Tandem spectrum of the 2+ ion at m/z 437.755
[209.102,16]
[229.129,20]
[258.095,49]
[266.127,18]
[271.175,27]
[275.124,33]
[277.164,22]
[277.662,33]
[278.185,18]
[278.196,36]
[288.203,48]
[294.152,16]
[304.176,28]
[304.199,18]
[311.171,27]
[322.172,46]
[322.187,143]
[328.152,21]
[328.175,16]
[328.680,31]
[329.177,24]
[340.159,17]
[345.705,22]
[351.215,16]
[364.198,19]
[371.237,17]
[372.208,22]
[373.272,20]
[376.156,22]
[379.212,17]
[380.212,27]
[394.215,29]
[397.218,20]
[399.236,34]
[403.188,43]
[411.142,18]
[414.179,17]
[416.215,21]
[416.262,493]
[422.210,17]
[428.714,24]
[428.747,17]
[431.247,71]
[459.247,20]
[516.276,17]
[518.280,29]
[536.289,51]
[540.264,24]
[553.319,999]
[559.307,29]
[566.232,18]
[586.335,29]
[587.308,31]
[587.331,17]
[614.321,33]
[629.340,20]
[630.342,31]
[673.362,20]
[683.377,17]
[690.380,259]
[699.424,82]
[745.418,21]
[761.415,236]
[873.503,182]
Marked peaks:
ion	m/z
internal AH	209.10
internal HGA	266.13
y2-17	271.18
internal HH	275.12
y5^2	277.16
y2	288.20
b6^2	294.15
b3-18	304.18
b3	322.19
y4-17	399.24
y4	416.26
precursor-18^2	428.75
b4	459.25
y5-17	536.29
y5	553.32
a6	559.31
b6	587.31
y6	690.38
y7	761.42
Potential peptides:
  LAHHGALR 0.99
Modified residues: none; Calculated mass: 873.4933 Da; Intensity explained: 65%; Cleavages seen: 5 of 7; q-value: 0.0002; Protein: Adenylosuccinate synthetase (purA, B8H3C9); Taxon: Caulobacter vibrioides; Residues whose order the peaks leave open: G5-A6, L7-R8

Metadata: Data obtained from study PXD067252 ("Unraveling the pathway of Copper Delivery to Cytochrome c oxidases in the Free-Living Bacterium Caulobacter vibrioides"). Source species: Caulobacter vibrioides NA1000. The enzyme used for digestion was trypsin. Run on timsTOF Pro.